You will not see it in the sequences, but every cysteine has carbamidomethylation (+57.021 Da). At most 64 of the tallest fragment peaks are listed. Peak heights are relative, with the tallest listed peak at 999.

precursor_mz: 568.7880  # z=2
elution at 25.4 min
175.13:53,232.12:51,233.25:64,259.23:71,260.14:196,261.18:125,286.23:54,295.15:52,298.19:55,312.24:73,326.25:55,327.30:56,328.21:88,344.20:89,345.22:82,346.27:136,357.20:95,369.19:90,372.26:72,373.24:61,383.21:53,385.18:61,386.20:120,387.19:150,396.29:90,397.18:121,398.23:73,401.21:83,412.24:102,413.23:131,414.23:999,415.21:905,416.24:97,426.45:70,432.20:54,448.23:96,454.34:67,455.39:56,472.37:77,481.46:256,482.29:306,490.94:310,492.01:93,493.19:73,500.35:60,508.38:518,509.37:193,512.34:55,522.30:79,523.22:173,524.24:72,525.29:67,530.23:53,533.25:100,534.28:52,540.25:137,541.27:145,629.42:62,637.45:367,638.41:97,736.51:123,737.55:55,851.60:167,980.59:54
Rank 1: GVEDVEPVHR
Estimated probability: 0.99
Chemical formula: C48H77N15O17
Theoretical neutral mass: 1135.5622 Da
Backbone bonds with an ion: 7 of 9
Protein's organism: Trypanosoma cruzi
Observed mass: 1135.561 Da
Residues whose order the peaks leave open: G1-V2, P7-V8
Marked peaks: y1 (175.13), b3 (286.23), y2-17 (295.15), y2 (312.24), b4-18 (383.21), b4 (401.21), y7^2+ (426.45), a5 (472.37), y8^2+ (490.94), b5 (500.35), y4 (508.38), y4 iso1 (509.37), b6 (629.42), y5 (637.45), y5 iso1 (638.41), y6 (736.51), y6 iso1 (737.55), y7 (851.60), y8 (980.59)

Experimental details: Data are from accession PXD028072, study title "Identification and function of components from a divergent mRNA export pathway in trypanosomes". The sample derives from Trypanosoma cruzi Dm28c. Enzymatic digestion was performed using trypsin. Mass spectrometer used: LTQ Orbitrap XL ETD. Fragments were measured at unit resolution, so match them within 0.5 m/z.